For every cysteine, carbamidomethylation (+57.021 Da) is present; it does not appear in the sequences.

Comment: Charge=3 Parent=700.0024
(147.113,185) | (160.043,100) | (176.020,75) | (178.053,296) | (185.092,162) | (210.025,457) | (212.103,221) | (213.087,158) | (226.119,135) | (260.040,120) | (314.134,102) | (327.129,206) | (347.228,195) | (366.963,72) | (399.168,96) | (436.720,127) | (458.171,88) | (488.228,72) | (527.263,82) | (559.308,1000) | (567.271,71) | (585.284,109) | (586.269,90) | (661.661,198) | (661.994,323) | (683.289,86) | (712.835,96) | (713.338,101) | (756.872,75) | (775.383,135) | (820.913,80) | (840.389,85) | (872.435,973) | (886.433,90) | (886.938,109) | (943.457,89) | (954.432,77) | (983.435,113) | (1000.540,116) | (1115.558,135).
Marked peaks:
147.113 → y1
347.228 → y3
559.308 → y5
775.383 → y7
872.435 → y8
436.720 → y8++
1000.540 → y9
1115.558 → y10
756.872 → y13++
820.913 → y14++
886.433 → y15++
943.457 → y16++
661.661 → y17+++
213.087 → b2
327.129 → b3
458.171 → b4
586.269 → b5
983.435 → b8
712.835 → b12++
683.289 → b6-NH3
185.092 → a2
212.103 → int. PN
314.134 → int. PTD
399.168 → int. PWD
488.228 → int. NMKN
527.263 → int. PWDK
585.284 → int. PNMKN
661.994 → y17+++ 13C
713.338 → b12++ 13C
886.938 → y15++ 13C
Rank 1: DPNMKNPWDKPTDPDSIK, probability 99%
Modified residues: none; Elemental formula: C91H140N24O31S; Calculated monoisotopic mass: 2096.9837 Da; Explained intensity: 79%; Backbone bonds with an ion: 13 of 17; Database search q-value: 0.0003; Protein match: NAD(P)H-quinone oxidoreductase subunit L, chloroplastic (ndhL, Q9CAC5); Residues: 157-174; Species: Arabidopsis thaliana

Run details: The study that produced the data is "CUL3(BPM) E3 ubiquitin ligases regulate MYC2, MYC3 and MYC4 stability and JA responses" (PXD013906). Organism: Arabidopsis thaliana. Recorded for this sample: material: seedlings; genotype: 35S:GFP-BPM6 overexpression; extract: co-immunoprecipitation. Proteins were proteolysed with trypsin. The instrument used was Q Exactive.